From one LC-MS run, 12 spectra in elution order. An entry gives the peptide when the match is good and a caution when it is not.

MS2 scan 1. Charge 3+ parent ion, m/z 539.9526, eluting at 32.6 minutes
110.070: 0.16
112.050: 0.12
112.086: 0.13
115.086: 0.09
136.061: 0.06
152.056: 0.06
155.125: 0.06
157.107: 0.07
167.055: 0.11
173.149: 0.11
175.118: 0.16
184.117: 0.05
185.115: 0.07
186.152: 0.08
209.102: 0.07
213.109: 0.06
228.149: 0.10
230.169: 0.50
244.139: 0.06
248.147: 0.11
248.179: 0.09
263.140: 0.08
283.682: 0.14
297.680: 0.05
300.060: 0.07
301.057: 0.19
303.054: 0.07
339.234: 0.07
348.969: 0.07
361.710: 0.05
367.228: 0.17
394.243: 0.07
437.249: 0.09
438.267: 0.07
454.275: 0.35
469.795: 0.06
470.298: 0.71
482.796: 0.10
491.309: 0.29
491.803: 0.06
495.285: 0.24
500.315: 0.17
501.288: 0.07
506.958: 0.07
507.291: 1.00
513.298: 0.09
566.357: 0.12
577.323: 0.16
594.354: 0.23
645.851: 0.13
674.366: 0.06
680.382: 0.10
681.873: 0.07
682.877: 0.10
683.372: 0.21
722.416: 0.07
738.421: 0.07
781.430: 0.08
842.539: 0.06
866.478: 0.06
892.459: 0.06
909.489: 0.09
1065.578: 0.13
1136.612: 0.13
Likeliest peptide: (+229.16)-HAGVQTSRPIS(+79.97)R
Estimated confidence: fairly high
Modifications: a TMT 6/10/11-plex tag on the N-terminus and phosphorylation on S11 | Calculated monoisotopic mass: 1616.8351 Da | From protein: Cerebellar degeneration-related protein 2-like (CDR2L, Q86X02) | Order not fixed by the main ion series: T6-S11
What each peak is: 110.070 imm H, 112.086 imm R-NH3, 157.107 y1-H2O, 175.118 y1, 184.117 b1^2+, 230.169 intact tag, 244.139 y2-H3PO4, 248.147 b3^2+, 297.680 b4^2+, 339.234 a1, 361.710 b5^2+, 367.228 b1, 438.267 b2, 454.275 y4-H3PO4, 495.285 b3, 507.291 precursor-H3PO4^3+, 513.298 y9-H3PO4^2+, 566.357 a4, 577.323 y11-H3PO4^2+, 594.354 b4, 722.416 b5

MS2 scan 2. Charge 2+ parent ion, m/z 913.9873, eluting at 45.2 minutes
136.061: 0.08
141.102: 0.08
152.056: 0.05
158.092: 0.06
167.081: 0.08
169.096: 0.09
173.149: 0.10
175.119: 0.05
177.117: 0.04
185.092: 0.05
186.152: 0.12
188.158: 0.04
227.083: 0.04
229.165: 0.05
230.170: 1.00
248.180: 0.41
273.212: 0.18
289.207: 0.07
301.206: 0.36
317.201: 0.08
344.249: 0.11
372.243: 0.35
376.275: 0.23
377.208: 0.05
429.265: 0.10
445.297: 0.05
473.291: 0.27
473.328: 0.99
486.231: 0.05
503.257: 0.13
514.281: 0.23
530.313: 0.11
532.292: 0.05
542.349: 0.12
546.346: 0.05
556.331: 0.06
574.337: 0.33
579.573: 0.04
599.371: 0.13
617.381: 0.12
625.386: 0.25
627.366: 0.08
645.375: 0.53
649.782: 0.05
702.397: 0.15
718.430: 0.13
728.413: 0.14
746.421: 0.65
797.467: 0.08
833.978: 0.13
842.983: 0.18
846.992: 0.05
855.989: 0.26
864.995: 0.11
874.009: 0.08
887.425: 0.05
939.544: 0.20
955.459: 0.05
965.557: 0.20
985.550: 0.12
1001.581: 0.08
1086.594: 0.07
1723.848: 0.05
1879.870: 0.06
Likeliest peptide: (+229.16)-AATTATPAATTS(+79.97)PK(+229.16)
Estimated confidence: fairly high
Modifications: a TMT 6/10/11-plex tag on the N-terminus, phosphorylation on S12 and a TMT 6/10/11-plex tag on K14 | Calculated monoisotopic mass: 1825.9592 Da | From protein: Ras-responsive element-binding protein 1 (RREB1, Q92766) | Order not fixed by the main ion series: P7-A9, T11-S12
What each peak is: 141.102 int PA-CO, 169.096 int PA, 230.170 intact tag, 273.212 a1, 301.206 b1, 344.249 a2, 372.243 b2, 376.275 y1, 445.297 a3, 473.291 b3, 473.328 y2, 542.349 y3-H3PO4, 546.346 a4, 556.331 b4-H2O, 574.337 b4, 617.381 a5, 627.366 b5-H2O, 645.375 b5, 718.430 a6, 728.413 b6-H2O, 746.421 b6, 864.995 precursor-H3PO4^2+, 985.550 b9, 1086.594 b10

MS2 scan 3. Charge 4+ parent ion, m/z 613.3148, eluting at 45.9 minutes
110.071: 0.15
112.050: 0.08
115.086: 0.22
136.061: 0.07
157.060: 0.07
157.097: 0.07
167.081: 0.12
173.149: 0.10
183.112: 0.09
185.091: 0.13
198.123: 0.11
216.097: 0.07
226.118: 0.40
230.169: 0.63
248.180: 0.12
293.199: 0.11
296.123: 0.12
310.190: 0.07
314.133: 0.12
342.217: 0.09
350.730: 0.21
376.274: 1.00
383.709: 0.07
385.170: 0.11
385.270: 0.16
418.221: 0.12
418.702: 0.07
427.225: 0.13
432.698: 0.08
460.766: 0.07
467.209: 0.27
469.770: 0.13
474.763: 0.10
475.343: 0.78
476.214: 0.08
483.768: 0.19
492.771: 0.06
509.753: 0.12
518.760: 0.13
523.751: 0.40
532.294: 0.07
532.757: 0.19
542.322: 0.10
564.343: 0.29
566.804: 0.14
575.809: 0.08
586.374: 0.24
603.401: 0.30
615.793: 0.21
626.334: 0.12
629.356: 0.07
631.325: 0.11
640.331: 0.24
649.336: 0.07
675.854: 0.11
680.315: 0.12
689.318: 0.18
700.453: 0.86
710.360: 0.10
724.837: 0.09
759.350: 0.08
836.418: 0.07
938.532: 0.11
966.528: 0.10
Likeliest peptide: (+229.16)-S(+79.97)RSSHSLPSEASSQPQVK(+229.16)
Estimated confidence: low
Runners-up: (+229.16)-SRS(+79.97)SHSLPSEASSQPQVK(+229.16) (very low); (+229.16)-SRSS(+79.97)HSLPSEASSQPQVK(+229.16) (very low)
The site of the modification is ambiguous.
From protein: Synaptojanin-1 (SYNJ1, O43426)
What each peak is, taking the likeliest candidate: 110.071 imm H, 157.097 int PS-CO, 167.081 int PS-H2O, 185.091 int PS, 198.123 int QP-CO, 216.097 int SQ, 226.118 int QP, 230.169 intact tag, 296.123 int PSE-H2O, 314.133 int PSE, 342.217 y4-NH3^2+, 350.730 y4^2+, 376.274 y1, 383.709 b5-H3PO4^2+, 385.170 int PSEA, 427.225 b6-H3PO4^2+, 432.698 b5^2+, 467.209 b6-H2O^2+, 475.343 y2, 476.214 b6^2+, 483.768 b7-H3PO4^2+, 523.751 b7-H2O^2+, 532.294 b8-H3PO4^2+, 532.757 b7^2+, 542.322 b3-H3PO4, 575.809 b9-H3PO4^2+, 586.374 y3-NH3, 603.401 y3, 615.793 b9-H2O^2+, 629.356 b4-H3PO4, 640.331 b10-H3PO4^2+, 675.854 b11-H3PO4^2+, 680.315 b10-H2O^2+, 689.318 b10^2+, 700.453 y4, 724.837 b11^2+, 759.350 b12-H2O^2+, 966.528 b7-H3PO4

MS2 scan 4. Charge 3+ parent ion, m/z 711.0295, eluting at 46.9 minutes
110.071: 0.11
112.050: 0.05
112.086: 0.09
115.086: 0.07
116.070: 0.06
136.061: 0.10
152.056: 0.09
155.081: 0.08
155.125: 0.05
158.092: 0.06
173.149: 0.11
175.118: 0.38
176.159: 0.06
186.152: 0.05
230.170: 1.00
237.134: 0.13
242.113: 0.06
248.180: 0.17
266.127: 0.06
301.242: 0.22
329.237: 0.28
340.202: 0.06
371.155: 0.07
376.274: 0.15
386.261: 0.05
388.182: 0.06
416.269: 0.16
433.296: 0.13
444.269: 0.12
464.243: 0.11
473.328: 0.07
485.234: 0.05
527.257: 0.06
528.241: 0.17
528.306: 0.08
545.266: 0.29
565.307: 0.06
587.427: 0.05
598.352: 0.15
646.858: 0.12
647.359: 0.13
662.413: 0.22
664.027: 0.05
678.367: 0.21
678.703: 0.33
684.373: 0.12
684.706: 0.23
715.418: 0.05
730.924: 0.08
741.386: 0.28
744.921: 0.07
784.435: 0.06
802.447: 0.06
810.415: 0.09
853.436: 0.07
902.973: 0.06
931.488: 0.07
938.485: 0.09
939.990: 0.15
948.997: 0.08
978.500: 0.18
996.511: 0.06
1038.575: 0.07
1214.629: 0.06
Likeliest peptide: (+229.16)-VSPTTSPRPAS(+79.97)PVPGSER
Estimated confidence: high
Modifications: a TMT 6/10/11-plex tag on the N-terminus and phosphorylation on S11 | Calculated monoisotopic mass: 2130.0673 Da | From protein: GAS2-like protein 1 (GAS2L1, Q99501) | Order not fixed by the main ion series: P3-T5, P7-R8, P9-S11, P12-V13, P14-E17
What each peak is: 112.086 imm R-NH3, 158.092 y1-NH3, 175.118 y1, 230.170 intact tag, 242.113 int PGS, 301.242 a1, 329.237 b1, 371.155 int PGSE, 416.269 b2, 527.257 y5-H2O, 528.241 y5-NH3, 528.306 b8^2+, 545.266 y5, 646.858 b11-H3PO4^2+, 647.359 b11-H3PO4^2+ 13C, 678.367 precursor-H3PO4^3+, 678.703 precursor-H3PO4^3+ 13C, 715.418 b5, 741.386 y7, 744.921 b13-H3PO4^2+, 784.435 b6-H2O, 802.447 b6, 810.415 y8-H3PO4, 978.500 y10-H3PO4, 1038.575 b8-NH3

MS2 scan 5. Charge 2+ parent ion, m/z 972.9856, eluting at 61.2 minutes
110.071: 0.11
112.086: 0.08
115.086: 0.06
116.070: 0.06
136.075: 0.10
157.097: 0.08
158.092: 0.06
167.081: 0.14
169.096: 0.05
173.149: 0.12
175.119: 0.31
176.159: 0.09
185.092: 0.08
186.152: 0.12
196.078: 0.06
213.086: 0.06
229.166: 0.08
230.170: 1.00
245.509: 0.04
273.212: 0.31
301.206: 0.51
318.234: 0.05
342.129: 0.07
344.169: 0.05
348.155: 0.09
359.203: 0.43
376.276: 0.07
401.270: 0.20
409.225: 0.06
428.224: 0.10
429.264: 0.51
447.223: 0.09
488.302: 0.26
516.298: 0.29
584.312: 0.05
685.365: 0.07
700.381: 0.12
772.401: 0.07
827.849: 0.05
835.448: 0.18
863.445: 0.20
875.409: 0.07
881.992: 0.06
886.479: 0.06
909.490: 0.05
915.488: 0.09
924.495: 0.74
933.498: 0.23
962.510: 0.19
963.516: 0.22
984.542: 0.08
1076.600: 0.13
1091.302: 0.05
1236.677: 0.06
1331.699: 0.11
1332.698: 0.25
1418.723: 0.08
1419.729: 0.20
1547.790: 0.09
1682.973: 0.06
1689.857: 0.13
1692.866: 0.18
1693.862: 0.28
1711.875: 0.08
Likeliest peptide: (+229.16)-AQSPSYVISTGVS(+79.97)PSR
Estimated confidence: high
Modifications: a TMT 6/10/11-plex tag on the N-terminus and phosphorylation on S13 | Calculated monoisotopic mass: 1943.9557 Da | From protein: Plakophilin-4 (PKP4, Q99569) | Order not fixed by the main ion series: P4-S5, I8-S13, P14-S15
What each peak is: 112.086 imm R-NH3, 136.075 imm Y, 157.097 int GV, 158.092 y1-NH3, 167.081 int SP-H2O, 175.119 y1, 185.092 int SP, 230.170 intact tag, 273.212 a1, 301.206 b1, 348.155 int PSY, 359.203 y3, 401.270 a2, 428.224 y4-H3PO4, 429.264 b2, 447.223 int PSYV, 488.302 a3, 516.298 b3, 584.312 y6-H3PO4, 685.365 y7-H3PO4, 700.381 b5, 835.448 a6, 863.445 b6, 962.510 b7, 963.516 b7 13C, 984.542 y10-H3PO4, 1331.699 y13-H3PO4, 1418.723 y14-H3PO4

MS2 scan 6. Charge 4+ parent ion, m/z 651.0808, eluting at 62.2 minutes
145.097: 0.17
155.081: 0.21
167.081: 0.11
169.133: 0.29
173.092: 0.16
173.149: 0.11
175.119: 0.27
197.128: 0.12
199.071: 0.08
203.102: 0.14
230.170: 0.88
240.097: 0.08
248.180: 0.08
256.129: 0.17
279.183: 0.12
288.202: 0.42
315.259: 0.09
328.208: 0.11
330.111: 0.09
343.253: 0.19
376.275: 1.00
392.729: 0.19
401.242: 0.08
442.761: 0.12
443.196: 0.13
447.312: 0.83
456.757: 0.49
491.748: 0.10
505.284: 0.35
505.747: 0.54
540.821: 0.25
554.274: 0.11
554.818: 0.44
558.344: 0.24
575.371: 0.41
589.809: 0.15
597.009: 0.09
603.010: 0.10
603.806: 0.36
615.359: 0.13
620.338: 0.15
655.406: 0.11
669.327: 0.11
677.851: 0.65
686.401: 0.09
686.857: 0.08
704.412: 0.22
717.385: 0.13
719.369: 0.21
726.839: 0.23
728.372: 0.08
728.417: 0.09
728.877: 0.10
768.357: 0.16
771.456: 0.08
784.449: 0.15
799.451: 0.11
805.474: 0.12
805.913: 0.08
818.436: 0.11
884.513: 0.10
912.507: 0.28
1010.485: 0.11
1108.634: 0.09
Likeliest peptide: (+229.16)-RSLS(+79.97)EQPVMDTATATEQAK(+229.16)
Estimated confidence: medium
Runners-up: (+229.16)-RS(+79.97)LSEQPVMDTATATEQAK(+229.16) (very low)
The site of the modification is ambiguous.
From protein: Negative elongation factor E (NELFE, P18615)
What each peak is, taking the likeliest candidate: 145.097 int TA-CO, 155.081 int TA-H2O, 169.133 int PV-CO, 173.092 int TA, 197.128 int PV, 230.170 intact tag, 328.208 b4-H3PO4^2+, 376.275 y1, 392.729 b5-H3PO4^2+, 443.196 int PVMD, 447.312 y2, 456.757 b6-H3PO4^2+, 505.284 b7-H3PO4^2+, 505.747 b6^2+, 554.274 b7^2+, 554.818 b8-H3PO4^2+, 558.344 y3-NH3, 575.371 y3, 603.806 b8^2+, 620.338 b9-H3PO4^2+, 655.406 b4-H3PO4, 669.327 b9^2+, 677.851 b10-H3PO4^2+, 686.401 y4-H2O, 704.412 y4, 726.839 b10^2+, 728.372 b11-H3PO4^2+, 728.877 b11-H3PO4^2+ 13C, 768.357 b11-H2O^2+, 784.449 b5-H3PO4, 912.507 b6-H3PO4, 1010.485 b6, 1108.634 b8-H3PO4

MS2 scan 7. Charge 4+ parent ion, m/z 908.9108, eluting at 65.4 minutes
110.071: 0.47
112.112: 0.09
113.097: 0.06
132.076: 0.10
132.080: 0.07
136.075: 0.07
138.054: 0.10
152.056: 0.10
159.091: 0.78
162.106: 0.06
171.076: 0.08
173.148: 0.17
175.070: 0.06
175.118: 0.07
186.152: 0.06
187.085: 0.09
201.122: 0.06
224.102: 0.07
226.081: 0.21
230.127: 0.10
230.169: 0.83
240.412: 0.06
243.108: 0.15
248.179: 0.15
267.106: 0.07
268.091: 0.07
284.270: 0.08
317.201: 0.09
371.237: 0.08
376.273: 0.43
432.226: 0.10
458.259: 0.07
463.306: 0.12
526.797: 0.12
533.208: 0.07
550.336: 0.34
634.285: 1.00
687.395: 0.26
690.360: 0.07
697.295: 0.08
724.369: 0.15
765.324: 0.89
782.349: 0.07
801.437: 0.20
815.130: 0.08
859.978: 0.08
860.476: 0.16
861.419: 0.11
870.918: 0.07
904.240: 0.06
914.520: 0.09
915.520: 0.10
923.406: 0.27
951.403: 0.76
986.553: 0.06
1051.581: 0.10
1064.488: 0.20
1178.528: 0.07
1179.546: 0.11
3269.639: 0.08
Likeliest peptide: (+229.16)-SDSDMWINQS(+79.97)SSLDSSTSSQEHLNHSSK(+229.16)
Estimated confidence: very low
Runners-up: (+229.16)-SDSDMWINQSS(+79.97)SLDSSTSSQEHLNHSSK(+229.16) (very low); (+229.16)-SDSDMWINQSSS(+79.97)LDSSTSSQEHLNHSSK(+229.16) (very low); (+229.16)-SDSDMWINQSSSLDS(+79.97)STSSQEHLNHSSK(+229.16) (very low)
The site of the modification is ambiguous.
What each peak is, taking the likeliest candidate: 110.071 imm H, 159.091 imm W, 175.070 int SS, 201.122 int SL, 230.169 intact tag, 243.108 int NQ, 267.106 int EH, 317.201 b1, 376.273 y1, 432.226 b2, 463.306 y2, 550.336 y3, 634.285 b4, 687.395 y4, 765.324 b5, 801.437 y5, 870.918 y14-NH3^2+, 914.520 y6, 915.520 y6 13C, 923.406 a6, 951.403 b6, 1051.581 y7, 1064.488 b7, 1178.528 b8

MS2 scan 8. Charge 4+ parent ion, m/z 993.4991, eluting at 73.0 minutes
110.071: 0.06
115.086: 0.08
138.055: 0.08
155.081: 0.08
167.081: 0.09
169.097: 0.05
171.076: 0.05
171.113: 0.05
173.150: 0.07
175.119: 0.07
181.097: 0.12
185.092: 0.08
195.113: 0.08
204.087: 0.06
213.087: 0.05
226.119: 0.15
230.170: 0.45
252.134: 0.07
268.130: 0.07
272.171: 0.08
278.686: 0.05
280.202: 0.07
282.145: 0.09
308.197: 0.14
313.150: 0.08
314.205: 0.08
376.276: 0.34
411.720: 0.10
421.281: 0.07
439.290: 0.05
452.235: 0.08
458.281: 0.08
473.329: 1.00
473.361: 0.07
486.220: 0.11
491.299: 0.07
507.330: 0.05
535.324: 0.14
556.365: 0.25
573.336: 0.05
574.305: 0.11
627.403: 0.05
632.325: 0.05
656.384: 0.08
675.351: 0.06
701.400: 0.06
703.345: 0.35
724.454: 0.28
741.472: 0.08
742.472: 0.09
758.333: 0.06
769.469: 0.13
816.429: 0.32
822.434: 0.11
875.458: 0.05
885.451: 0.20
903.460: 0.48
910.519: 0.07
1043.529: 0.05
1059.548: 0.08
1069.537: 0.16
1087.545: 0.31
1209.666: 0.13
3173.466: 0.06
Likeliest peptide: (+229.16)-SQEELSPSPPLLNPSTPQSTESQPTTGEPAT(+79.97)PK(+229.16)
Estimated confidence: fairly high
Modifications: a TMT 6/10/11-plex tag on the N-terminus, phosphorylation on T31 and a TMT 6/10/11-plex tag on K33 | Calculated monoisotopic mass: 3969.9502 Da | From protein: MSL complex subunit 3 (MSL3, Q8N5Y2) | Order not fixed by the main ion series: S1-E3, P7-S8, P9-E28, P29-T31
What each peak is: 167.081 int SP-H2O, 169.097 int PA, 185.092 int SP, 195.113 int PP, 226.119 int PQ, 230.170 intact tag, 278.686 y3-H3PO4^2+, 282.145 int PSP, 308.197 int PPL, 313.150 int PQS, 314.205 y4-H3PO4^2+, 376.276 y1, 411.720 y5^2+, 421.281 int PPLL, 473.329 y2, 486.220 int PTTGE, 535.324 int PPLLN, 556.365 y3-H3PO4, 574.305 b3, 627.403 y4-H3PO4, 675.351 a4, 703.345 b4, 724.454 y5-H3PO4, 816.429 b5, 822.434 y5, 885.451 b6-H2O, 903.460 b6, 910.519 y7-H3PO4, 1059.548 a8, 1069.537 b8-H2O, 1087.545 b8, 1209.666 y10-H3PO4

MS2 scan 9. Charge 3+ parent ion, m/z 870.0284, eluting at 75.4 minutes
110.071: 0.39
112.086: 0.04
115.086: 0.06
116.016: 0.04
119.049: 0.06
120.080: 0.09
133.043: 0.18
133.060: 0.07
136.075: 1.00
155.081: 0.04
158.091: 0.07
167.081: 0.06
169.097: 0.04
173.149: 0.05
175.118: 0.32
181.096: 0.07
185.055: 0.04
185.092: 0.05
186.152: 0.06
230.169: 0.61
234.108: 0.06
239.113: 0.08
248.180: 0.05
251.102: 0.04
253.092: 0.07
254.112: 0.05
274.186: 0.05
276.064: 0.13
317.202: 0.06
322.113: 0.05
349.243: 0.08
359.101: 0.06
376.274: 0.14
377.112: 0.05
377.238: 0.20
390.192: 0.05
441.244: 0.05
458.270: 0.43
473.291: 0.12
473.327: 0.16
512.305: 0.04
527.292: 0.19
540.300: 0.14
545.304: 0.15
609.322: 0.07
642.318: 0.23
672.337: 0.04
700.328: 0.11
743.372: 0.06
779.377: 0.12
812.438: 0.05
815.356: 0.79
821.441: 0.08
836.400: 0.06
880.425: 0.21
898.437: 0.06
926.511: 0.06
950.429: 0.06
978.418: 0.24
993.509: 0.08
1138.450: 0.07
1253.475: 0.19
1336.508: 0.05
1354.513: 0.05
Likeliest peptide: (+229.16)-FYC(+57.02)DYC(+57.02)DTYLTHDS(+79.97)PSVR
Estimated confidence: high
Modifications: a TMT 6/10/11-plex tag on the N-terminus, carbamidomethylation on C3, carbamidomethylation on C6 and phosphorylation on S14 | Calculated monoisotopic mass: 2607.0650 Da | From protein: U1 small nuclear ribonucleoprotein C (SNRPC, P09234) | Order not fixed by the main ion series: Y9-S14, P15-S16
What each peak is: 110.071 imm H, 112.086 imm R-NH3, 120.080 imm F, 133.043 imm C(cam), 136.075 imm Y, 158.091 y1-NH3, 167.081 int PS-H2O, 175.118 y1, 185.092 int PS, 230.169 intact tag, 239.113 int TH, 253.092 int HD, 274.186 y2, 276.064 int C(+57.02)D, 349.243 a1, 359.101 int C(+57.02)DT-H2O, 377.112 int C(+57.02)DT, 377.238 b1, 390.192 y7-H3PO4^2+, 441.244 y4-NH3, 458.270 y4, 512.305 a2, 527.292 y5-H3PO4, 540.300 b2, 642.318 y6-H3PO4, 672.337 a3, 700.328 b3, 779.377 y7-H3PO4, 815.356 b4, 880.425 y8-H3PO4, 950.429 a5, 978.418 b5, 993.509 y9-H3PO4, 1138.450 b6, 1253.475 b7, 1336.508 b8-H2O, 1354.513 b8

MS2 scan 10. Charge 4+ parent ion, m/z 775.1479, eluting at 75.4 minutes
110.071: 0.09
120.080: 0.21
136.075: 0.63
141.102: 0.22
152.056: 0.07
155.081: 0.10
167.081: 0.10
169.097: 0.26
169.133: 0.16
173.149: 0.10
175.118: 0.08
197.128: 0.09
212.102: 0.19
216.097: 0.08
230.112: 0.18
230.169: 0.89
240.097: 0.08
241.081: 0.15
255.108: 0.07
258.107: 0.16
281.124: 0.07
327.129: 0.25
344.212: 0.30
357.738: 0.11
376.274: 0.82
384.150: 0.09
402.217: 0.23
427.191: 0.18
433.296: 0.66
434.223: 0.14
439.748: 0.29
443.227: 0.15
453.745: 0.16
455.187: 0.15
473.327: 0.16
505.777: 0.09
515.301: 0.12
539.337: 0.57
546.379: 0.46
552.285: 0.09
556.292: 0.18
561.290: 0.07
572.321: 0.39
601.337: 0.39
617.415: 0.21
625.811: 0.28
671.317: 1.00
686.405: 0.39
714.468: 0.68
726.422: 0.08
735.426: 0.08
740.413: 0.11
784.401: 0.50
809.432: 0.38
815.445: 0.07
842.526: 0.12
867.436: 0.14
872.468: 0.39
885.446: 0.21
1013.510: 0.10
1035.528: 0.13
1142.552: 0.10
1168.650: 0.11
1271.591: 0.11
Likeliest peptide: (+229.16)-GDLGPAS(+79.97)PSQELGSQPVPGGDGAPALGK(+229.16)
Estimated confidence: fairly high
Modifications: a TMT 6/10/11-plex tag on the N-terminus, phosphorylation on S7 and a TMT 6/10/11-plex tag on K28 | Calculated monoisotopic mass: 3096.5535 Da | From protein: Taperin (TPRN, Q4KMQ1) | Order not fixed by the main ion series: G1-D2, P5-A6, S7-V17, P18-D21, G22-A23
What each peak is: 212.102 int PGG, 230.169 intact tag, 327.129 int PGGD, 357.738 y5^2+, 376.274 y1, 384.150 int PGGDG, 402.217 b2, 433.296 y2, 455.187 int PGGDGA, 515.301 b3, 546.379 y3, 572.321 b4, 617.415 y4, 714.468 y5, 740.413 b6, 809.432 b7-H3PO4, 842.526 y7, 1168.650 y11

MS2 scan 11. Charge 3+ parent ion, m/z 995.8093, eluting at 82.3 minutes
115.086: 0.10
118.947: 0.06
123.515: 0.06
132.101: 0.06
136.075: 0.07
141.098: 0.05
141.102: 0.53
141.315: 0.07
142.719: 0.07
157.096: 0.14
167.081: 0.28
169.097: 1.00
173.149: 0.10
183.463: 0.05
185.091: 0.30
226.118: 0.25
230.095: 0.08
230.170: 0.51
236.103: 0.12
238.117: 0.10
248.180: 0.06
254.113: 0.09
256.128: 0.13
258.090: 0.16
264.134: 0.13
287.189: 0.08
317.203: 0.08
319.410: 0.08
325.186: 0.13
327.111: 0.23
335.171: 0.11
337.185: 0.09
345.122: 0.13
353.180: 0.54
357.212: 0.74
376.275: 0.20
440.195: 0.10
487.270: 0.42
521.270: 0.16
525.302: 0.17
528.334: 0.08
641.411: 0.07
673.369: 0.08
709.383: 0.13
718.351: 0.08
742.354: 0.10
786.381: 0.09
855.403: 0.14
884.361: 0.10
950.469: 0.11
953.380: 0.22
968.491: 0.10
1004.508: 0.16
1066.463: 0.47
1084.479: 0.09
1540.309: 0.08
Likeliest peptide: (+229.16)-STS(+79.97)PSDSLPC(+57.02)SLAGSPAPSPAPSPAPAGL
Estimated confidence: medium
Runners-up: (+229.16)-ST(+79.97)SPSDSLPC(+57.02)SLAGSPAPSPAPSPAPAGL (very low)
The site of the modification is ambiguous.
From protein: Krueppel-like factor 16 (KLF16, Q9BXK1)
What each peak is, taking the likeliest candidate: 132.101 y1, 226.118 int PAG, 230.170 intact tag, 238.117 int SPA-H2O, 256.128 int SPA, 317.203 b1, 327.111 int PC(+57.02)S-H2O, 337.185 int PAPA, 345.122 int PC(+57.02)S, 353.180 int SPAP, 357.212 y4, 487.270 b3-H3PO4, 521.270 int PAPSPA, 525.302 y6, 709.383 y8, 786.381 b6-H3PO4, 884.361 b6, 953.380 b7-H2O, 1066.463 b8-H2O, 1084.479 b8

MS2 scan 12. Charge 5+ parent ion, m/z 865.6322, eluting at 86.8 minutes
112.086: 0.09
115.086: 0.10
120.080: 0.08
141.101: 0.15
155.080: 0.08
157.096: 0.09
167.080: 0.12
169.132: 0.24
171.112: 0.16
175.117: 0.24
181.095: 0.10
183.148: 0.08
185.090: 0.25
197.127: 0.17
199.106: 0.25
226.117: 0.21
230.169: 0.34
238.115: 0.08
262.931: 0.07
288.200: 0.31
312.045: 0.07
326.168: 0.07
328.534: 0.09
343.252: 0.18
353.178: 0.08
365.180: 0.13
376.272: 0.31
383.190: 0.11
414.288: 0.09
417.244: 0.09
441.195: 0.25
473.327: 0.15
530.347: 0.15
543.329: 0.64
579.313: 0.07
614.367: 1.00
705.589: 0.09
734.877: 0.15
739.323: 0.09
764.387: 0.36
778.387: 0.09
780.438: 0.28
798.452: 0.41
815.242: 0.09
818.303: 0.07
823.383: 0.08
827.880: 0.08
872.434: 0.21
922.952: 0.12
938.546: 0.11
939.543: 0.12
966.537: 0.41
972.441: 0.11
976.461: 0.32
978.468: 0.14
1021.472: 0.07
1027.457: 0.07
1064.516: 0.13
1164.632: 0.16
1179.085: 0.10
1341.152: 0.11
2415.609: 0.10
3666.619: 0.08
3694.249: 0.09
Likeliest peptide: (+229.16)-LAEAPSPAPTPSPTPVEDLGPQTSTSPGRLS(+79.97)PDFAEELR
Estimated confidence: fairly high
Modifications: a TMT 6/10/11-plex tag on the N-terminus and phosphorylation on S31 | Calculated monoisotopic mass: 4323.1151 Da | Order not fixed by the main ion series: P5-S6, P7-A8, P9-T10, P11-S31, P32-D33, F34-E36
What each peak is: 112.086 imm R-NH3, 120.080 imm F, 155.080 int GP, 157.096 int PS-CO, 167.080 int PS-H2O, 169.132 int PV-CO, 171.112 int LG, 175.117 y1, 181.095 int PT-H2O, 185.090 int PS, 197.127 int PV, 199.106 int PT, 226.117 int PQ, 230.169 intact tag, 288.200 y2, 326.168 int PVE, 343.252 b1, 353.178 int APSP, 383.190 int PTPS, 414.288 b2, 417.244 y3, 441.195 int PVED, 543.329 b3, 579.313 int PSPTPV, 614.367 b4, 734.877 y13-H3PO4^2+, 764.387 y6, 778.387 y14-H3PO4^2+, 780.438 b6-H2O, 798.452 b6, 872.434 y16-H3PO4^2+, 922.952 y17-H3PO4^2+, 938.546 a8, 939.543 a8 13C, 966.537 b8, 976.461 y8, 1027.457 y18-NH3^2+, 1164.632 b10

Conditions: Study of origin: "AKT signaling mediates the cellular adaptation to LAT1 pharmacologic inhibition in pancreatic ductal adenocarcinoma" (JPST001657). The sample originates from Homo sapiens. The study asks how pancreatic cancer cells adapt to pharmacologic inhibition of the amino acid transporter LAT1. MIA PaCa-2 cells were treated with the LAT1 inhibitor JPH203, and a second experiment combined it with the AKT inhibitor MK-2206. Each experiment is one TMT-multiplexed set: the phosphoproteomics set was enriched by IMAC and run as several fractions, and the combination set was run as two runs. Digestion enzyme: trypsin. The instrument in this experiment was Q Exactive.